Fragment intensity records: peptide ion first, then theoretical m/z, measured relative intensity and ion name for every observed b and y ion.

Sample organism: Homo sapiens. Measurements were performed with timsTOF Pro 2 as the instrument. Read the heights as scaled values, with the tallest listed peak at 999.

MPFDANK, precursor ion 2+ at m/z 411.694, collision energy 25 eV
691.341 / 999 y6
676.276 / 130 b6
594.288 / 880 y5
562.233 / 124 b5
447.220 / 226 y4
332.193 / 293 y3
261.156 / 164 y2

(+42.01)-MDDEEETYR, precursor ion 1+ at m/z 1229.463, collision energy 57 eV
941.385 / 785 y7
892.288 / 547 b7
826.358 / 928 y6
791.240 / 595 b6
697.315 / 571 y5
662.197 / 999 b5
568.273 / 238 y4
533.155 / 833 b4
439.230 / 595 y3
338.182 / 999 y2

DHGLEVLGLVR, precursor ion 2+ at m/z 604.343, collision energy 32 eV
955.594 / 846 y9
934.499 / 470 b9
898.572 / 905 y8
821.415 / 270 b8
785.488 / 835 y7
764.394 / 411 b7
656.445 / 999 y6
651.310 / 646 b6
557.377 / 588 y5
552.241 / 858 b5
444.293 / 364 y4
423.199 / 552 b4
387.271 / 482 y3
310.115 / 846 b3
274.187 / 564 y2
253.093 / 987 b2

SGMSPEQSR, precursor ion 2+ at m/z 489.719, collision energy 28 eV
891.399 / 203 y8
834.377 / 112 y7
703.337 / 848 y6
616.305 / 999 y5
589.229 / 48 b6
519.252 / 372 y4
390.210 / 143 y3
363.133 / 255 b4
276.101 / 177 b3
262.151 / 134 y2

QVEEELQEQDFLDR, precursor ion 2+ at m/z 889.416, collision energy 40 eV
1421.654 / 308 y11
1292.612 / 123 y10
1163.569 / 826 y9
1050.485 / 654 y8
985.447 / 506 b8
922.427 / 284 y7
793.384 / 728 y6
728.346 / 136 b6
665.325 / 271 y5
615.262 / 962 b5
550.298 / 999 y4
486.219 / 579 b4
403.230 / 617 y3
357.177 / 579 b3
290.146 / 481 y2
228.134 / 123 b2

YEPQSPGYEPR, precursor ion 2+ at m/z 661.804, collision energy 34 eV
1030.495 / 617 y9
933.442 / 372 y8
805.384 / 598 y7
759.331 / 245 b7
718.352 / 999 y6
621.299 / 225 y5
605.257 / 225 b5
564.278 / 431 y4
518.225 / 490 b4
401.214 / 696 y3
390.166 / 333 b3
293.113 / 392 b2
272.172 / 764 y2

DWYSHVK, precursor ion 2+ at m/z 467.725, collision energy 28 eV
788.336 / 250 b6
633.336 / 999 y5
470.272 / 531 y4
383.240 / 292 y3
302.114 / 298 b2
246.181 / 53 y2

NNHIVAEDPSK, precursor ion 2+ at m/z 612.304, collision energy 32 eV
893.411 / 352 b8
858.457 / 647 y8
778.384 / 155 b7
745.373 / 746 y7
649.342 / 366 b6
646.304 / 394 y6
578.305 / 394 b5
575.267 / 591 y5
479.236 / 338 b4
446.225 / 647 y4
366.152 / 380 b3
331.198 / 999 y3
234.145 / 886 y2
229.093 / 450 b2